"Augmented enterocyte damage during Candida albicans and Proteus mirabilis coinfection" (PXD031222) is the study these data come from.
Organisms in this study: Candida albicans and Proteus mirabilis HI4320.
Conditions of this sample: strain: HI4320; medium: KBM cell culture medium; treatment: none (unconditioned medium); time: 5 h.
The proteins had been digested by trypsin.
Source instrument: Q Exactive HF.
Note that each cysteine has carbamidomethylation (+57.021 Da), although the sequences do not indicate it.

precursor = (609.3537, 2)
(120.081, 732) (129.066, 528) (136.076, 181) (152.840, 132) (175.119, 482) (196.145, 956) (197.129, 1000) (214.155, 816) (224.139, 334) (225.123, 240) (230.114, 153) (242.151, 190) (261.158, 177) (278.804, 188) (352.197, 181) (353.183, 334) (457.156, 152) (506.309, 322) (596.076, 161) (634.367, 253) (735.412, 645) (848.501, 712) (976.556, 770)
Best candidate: QIQLTQLFAR
Probability correct: 99%
Not ruled out: none found
Intensity explained: 66%
Bonds covered: 6 of 9
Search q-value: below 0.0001
Protein: Insulinase (Peptidase family M16) (PMI2840, B4EZ80)
Location: 380-389
Species: Proteus mirabilis
Neutral mass: 1216.693 Da
Residues whose order the peaks leave open: Q1-I2, L7-A9
Marked peaks:
175.119: y1
506.309: y4
634.367: y5
735.412: y6
848.501: y7
976.556: y8
242.151: b2
224.139: b2-H2O
225.123: b2-NH3
352.197: b3-H2O
353.183: b3-NH3
214.155: a2
230.114: int TQ
261.158: int LF
120.081: imm(F)